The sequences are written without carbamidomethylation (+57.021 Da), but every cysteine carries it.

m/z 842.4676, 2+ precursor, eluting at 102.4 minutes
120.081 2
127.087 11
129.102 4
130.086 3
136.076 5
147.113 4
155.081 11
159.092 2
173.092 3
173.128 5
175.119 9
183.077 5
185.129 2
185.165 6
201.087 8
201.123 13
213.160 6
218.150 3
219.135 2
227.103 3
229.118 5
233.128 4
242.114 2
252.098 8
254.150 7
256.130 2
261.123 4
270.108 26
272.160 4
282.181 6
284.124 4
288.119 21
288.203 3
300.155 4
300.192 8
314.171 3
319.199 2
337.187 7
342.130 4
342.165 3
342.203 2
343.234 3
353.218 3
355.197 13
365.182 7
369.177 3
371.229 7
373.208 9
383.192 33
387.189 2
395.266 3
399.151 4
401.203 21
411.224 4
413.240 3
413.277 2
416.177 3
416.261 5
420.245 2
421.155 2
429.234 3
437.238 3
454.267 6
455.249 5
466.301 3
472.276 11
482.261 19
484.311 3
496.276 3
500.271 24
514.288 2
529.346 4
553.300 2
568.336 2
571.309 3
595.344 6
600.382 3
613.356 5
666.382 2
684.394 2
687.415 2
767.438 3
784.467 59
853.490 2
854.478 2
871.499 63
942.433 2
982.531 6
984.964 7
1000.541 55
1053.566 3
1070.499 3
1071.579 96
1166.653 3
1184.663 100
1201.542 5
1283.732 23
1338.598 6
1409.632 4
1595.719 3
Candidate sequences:
#1 EASLVIAESPSALQLR - secure
Mods: none | Precursor error: +0.2 ppm | Matched intensity: 77% | Backbone bonds with an ion: 14 of 15 | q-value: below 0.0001 | Measured neutral mass: 1682.921 Da | Order taken from the database: E1-A2
Assignments:
* 173.092 = a2
* 173.128 = int(SL-CO)
* 175.119 = y1
* 183.077 = b2-H2O
* 185.129 = int(IA)
* 185.165 = int(LV-CO)
* 201.087 = b2
* 201.123 = int(SL)
* 213.160 = int(LV)
* 254.150 = int(ASL-H2O)
* 256.130 = int(PSA)
* 270.108 = b3-H2O
* 272.160 = int(ASL)
* 282.181 = int(SLV-H2O)
* 288.119 = b3
* 288.203 = y2
* 300.192 = int(SLV)
* 314.171 = int(IAE)
* 371.229 = int(ASLV)
* 373.208 = a4
* 383.192 = b4-H2O
* 401.203 = b4
* 413.240 = int(VIAE)
* 413.277 = int(SLVI)
* 416.261 = y3
* 472.276 = a5
* 482.261 = b5-H2O
* 500.271 = b5
* 529.346 = y4
* 595.344 = b6-H2O
* 600.382 = y5
* 613.356 = b6
* 666.382 = b7-H2O
* 684.394 = b7
* 687.415 = y6
* 767.438 = y7-NH3
* 784.467 = y7
* 853.490 = y8-H2O
* 854.478 = y8-NH3
* 871.499 = y8
* 982.531 = y9-H2O
* 1000.541 = y9
* 1053.566 = y10-H2O
* 1071.579 = y10
* 1166.653 = y11-H2O
* 1184.663 = y11
* 1283.732 = y12

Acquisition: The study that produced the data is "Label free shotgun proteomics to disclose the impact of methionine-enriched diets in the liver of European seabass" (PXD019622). Species sampled: Dicentrarchus labrax. Sample details: material: liver; time: 85 days of feeding. Enzymatic digestion was performed using trypsin. The mass spectrometer used for acquisition was Q Exactive.